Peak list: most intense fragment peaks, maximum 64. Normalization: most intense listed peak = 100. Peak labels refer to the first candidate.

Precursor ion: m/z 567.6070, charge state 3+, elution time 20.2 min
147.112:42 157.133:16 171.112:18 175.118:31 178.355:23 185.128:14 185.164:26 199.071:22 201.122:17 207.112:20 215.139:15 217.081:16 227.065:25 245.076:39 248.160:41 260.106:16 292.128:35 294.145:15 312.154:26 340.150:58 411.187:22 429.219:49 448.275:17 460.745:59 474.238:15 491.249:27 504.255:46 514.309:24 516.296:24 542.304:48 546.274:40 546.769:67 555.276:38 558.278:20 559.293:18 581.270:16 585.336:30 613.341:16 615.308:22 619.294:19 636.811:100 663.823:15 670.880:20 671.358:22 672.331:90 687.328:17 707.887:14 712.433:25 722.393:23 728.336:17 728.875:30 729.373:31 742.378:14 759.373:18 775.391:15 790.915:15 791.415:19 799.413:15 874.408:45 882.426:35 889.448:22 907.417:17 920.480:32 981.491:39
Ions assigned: 147.112 (y1), 248.160 (y2), 448.275 (y4), 585.336 (y5), 722.393 (y6), 882.426 (y7), 981.491 (y8), 491.249 (y8++), 555.276 (y9++), 636.811 (y10++), 672.331 (y11++), 728.875 (y12++), 245.076 (b2), 546.274 (y9-H2O++), 546.769 (y9-NH3++), 227.065 (b2-H2O), 340.150 (b3-H2O), 411.187 (b4-H2O), 217.081 (a2), 157.133 (internal-LA-CO), 185.128 (internal-LA), 201.122 (internal-SI), 215.139 (internal-IT), 260.106 (internal-VC[Carbamidomethyl]), 292.128 (internal-YQ), 729.373 (y12++ M+1)
Ranked matches:
* EDLAYQVC[Carbamidomethyl]HHSITK, probability 99%
Elemental formula: C73H113N21O24S
Intensity explained: 51%
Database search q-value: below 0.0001
Measured neutral mass: 1699.799 Da

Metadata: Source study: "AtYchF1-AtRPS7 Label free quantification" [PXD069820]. Sample: Arabidopsis thaliana. The sample: material: whole seedlings; time: 11 days old. The peptides result from digestion with trypsin. The instrument in this experiment was Orbitrap Fusion Lumos; ions were fragmented by HCD.